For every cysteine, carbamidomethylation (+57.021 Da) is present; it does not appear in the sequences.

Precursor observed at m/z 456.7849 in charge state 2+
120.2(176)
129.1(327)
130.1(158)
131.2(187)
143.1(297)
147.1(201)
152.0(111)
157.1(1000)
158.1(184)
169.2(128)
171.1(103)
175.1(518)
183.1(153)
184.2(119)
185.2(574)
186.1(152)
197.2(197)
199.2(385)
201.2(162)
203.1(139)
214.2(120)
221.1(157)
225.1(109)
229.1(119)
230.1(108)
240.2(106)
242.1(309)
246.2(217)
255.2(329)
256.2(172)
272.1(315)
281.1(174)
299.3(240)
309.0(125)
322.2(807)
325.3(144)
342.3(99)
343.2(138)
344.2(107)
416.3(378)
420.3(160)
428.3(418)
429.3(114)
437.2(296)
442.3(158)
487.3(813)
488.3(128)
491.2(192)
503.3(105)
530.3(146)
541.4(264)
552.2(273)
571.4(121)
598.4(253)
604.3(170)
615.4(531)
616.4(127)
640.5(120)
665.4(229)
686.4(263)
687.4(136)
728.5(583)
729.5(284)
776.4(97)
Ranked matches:
* AILQAGIAR	0.99
Molecular formula: C40H73N13O11; Cleavages seen: 6 of 8; Species: Mycolicibacterium smegmatis; Precursor neutral mass: 911.555 Da; Residues whose order the peaks leave open: A1-I2, G6-I7
Identified fragments: a2 = 157.1, y1 = 175.1, b2 = 185.2, y2-NH3 = 229.1, y2 = 246.2, y4 = 416.3, y5 = 487.3, y5 isotope = 488.3, y6-NH3 = 598.4, y6 = 615.4, y6 isotope = 616.4, y7 = 728.5, y7 isotope = 729.5

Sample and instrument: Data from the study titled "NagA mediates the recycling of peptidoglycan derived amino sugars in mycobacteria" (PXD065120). The sample comes from Mycolicibacterium smegmatis. Conditions of this sample: material: whole cells; medium: Middlebrook 7H9; time: mid-exponential phase (OD600 0.8); genotype: wild type. The peptides come from proteins digested with trypsin. Spectrometer: Orbitrap Fusion. Expect fragment mass errors of up to 0.5 m/z.